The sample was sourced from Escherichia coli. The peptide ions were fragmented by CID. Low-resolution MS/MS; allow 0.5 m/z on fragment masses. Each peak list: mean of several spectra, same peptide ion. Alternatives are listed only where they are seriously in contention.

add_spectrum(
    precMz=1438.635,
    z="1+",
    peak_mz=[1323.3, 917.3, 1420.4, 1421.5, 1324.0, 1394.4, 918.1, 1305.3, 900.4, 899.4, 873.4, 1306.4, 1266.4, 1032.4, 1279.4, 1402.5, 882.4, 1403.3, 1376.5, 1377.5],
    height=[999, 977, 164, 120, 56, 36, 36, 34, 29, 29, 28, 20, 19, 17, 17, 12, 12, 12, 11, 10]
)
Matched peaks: y9 917.3; y13 1323.3; prec-H2O 1420.4
Best match: DGYADGWAQAGTAR
Posterior probability: 0.90
Modified residues: none | Theoretical neutral mass: 1437.6273 Da | Protein: Large ribosomal subunit protein uL6 (rplF, P0AG55) | Taxon: Escherichia coli